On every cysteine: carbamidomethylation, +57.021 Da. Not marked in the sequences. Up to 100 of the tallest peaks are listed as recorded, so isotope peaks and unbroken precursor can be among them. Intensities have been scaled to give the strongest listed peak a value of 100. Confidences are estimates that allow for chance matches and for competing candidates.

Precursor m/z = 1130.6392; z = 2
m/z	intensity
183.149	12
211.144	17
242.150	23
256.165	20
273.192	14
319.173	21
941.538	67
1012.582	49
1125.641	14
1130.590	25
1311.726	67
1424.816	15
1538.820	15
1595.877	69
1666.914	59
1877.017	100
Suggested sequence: AALQPIAGNLGEIAPLELAVGSR - 90%
Precursor mass error: +2.3 ppm
Matched intensity: 71%
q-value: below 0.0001
Precursor neutral mass: 2259.264 Da
Order not fixed by the main ion series: A1-L3, Q4-I6, G8-N9, G11-I13, P15-V20, G21-R23
Marked peaks:
* 319.17 = y3
* 941.54 = y9
* 1012.58 = y10
* 1311.73 = y13
* 1424.82 = y14
* 1595.88 = y16
* 1666.91 = y17
* 256.17 = b3
* 183.15 = int. PI-CO
* 211.14 = int. PI
* 242.15 = int. LQ

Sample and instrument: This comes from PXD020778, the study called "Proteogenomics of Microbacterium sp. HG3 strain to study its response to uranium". Sample species: Microbacterium sp. Sample conditions: strain: HG3. The protein sample was treated with trypsin for digestion. Instrument = Q Exactive HF.